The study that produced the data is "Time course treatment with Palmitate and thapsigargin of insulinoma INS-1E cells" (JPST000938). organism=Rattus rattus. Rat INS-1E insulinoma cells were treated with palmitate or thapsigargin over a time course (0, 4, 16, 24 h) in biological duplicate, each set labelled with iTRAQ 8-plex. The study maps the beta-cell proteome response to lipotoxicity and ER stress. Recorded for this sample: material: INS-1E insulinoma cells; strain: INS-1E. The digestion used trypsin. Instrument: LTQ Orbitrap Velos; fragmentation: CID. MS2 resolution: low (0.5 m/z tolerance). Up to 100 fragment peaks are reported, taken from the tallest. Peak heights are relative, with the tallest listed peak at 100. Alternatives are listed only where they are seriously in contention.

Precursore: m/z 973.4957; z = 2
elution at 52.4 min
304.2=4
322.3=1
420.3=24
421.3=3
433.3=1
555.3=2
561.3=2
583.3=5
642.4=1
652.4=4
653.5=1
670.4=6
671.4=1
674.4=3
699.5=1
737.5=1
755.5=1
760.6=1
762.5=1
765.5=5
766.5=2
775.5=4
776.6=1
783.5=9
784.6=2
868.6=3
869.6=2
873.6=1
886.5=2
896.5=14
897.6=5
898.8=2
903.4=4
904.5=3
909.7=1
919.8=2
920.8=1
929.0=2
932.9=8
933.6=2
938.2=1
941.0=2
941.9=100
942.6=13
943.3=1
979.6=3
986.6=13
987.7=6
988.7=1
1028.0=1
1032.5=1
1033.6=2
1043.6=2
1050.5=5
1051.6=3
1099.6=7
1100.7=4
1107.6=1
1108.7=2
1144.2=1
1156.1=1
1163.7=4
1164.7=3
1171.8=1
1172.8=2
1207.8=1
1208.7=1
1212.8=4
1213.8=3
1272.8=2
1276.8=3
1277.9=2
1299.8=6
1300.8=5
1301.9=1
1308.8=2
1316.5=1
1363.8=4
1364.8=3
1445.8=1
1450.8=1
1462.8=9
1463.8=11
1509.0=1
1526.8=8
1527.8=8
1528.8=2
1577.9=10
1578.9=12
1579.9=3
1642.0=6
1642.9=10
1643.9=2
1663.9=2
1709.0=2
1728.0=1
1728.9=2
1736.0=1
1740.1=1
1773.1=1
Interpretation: [+304.2054]-DYSLIM[+15.9949]QTLQEER 99%
PTMs: an iTRAQ 8-plex tag on the N-terminus and oxidation on M6
Precursor error: -0.1 ppm
Cleavages seen: 10 of 12
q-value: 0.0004
Protein: Transmembrane and coiled-coil domain family 1 (Tmcc1, D3ZH14)
Residues: 530-542
Observed mass: 1944.977 Da
Order not fixed by the main ion series: Q10-E11, E12-R13
Interpreted peaks: 420.3 = b1; 896.5 = b5; 1642.9 = b11; 783.5 = b4; 1527.8 = y12 13C; 1526.8 = y12; 670.4 = b3; 583.3 = b2; 1050.5 = y8; 765.5 = b4-H2O; 897.6 = b5 13C; 775.5 = y6; 1363.8 = y11; 1163.7 = y9; 304.2 = y2; 903.4 = y7; 652.4 = b3-H2O; 1364.8 = y11 13C; 674.4 = y5; 1051.6 = y8 13C; 868.6 = a5; 1276.8 = y10; 421.3 = b1 13C; 1164.7 = y9 13C; 561.3 = y4; 886.5 = y7-NH3; 1272.8 = b8; 784.6 = b4 13C; 555.3 = a2; 766.5 = b4-H2O 13C; 1643.9 = b11 13C; 1277.9 = y10 13C; 671.4 = b3 13C; 653.5 = b3-H2O 13C; 776.6 = y6 13C